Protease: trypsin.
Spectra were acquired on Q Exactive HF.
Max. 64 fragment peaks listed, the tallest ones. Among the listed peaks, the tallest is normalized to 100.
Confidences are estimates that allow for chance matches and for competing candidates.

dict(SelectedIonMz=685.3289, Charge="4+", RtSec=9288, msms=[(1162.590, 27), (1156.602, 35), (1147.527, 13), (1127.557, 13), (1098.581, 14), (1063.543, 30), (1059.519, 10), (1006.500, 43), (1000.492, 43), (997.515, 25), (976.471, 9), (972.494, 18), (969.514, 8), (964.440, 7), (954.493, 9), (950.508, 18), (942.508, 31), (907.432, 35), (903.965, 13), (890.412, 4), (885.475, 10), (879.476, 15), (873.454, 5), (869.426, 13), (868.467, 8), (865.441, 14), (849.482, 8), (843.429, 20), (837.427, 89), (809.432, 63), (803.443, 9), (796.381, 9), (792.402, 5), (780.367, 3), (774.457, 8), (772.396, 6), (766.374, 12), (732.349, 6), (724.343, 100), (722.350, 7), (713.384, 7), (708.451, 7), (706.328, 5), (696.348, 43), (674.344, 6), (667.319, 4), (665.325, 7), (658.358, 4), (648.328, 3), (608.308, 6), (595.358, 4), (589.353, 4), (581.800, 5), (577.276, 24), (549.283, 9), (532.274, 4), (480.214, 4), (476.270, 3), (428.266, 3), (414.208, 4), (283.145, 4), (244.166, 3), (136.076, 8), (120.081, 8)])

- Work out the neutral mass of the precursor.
  Applying (m/z − 1.00728) × 4 yields 2737.286 Da.

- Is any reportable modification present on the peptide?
  Yes, as follows: oxidation on M23.

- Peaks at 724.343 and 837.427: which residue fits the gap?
  The difference is 113.084, which corresponds to leucine or isoleucine (L/I), residue mass 113.084.

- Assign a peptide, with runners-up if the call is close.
  RAEGYFIYFEDNAGVVANNKGEM[Oxidation]K, 0.99

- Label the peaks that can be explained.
  120.08 is immonium F, 136.08 is immonium Y, 414.21 is b4+, 480.21 is y4+, 549.28 is a5+, 577.28 is b5+, 581.80 is y11++, 608.31 is y5+, 658.36 is y6-CH4SO+, 674.34 is y13++, 696.35 is a6+, 706.33 is b6-H2O+, 722.35 is y6+, 724.34 is b6+, 772.40 is y7-CH4SO+, 796.38 is y15++, 809.43 is a7+, 837.43 is b7+, 843.43 is y8-CH4SO+, 890.41 is y8-NH3+, 907.43 is y8+, 942.51 is y9-CH4SO+, 972.49 is a8+, 1000.49 is b8+, 1006.50 is y9+, 1162.59 is y11+

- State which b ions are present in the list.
  b4, b5, b6, b7 and b8.

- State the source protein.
  60S ribosomal protein L23, putative (BN1205_096100, B9PK53, Toxoplasma gondii), residues 89 to 112.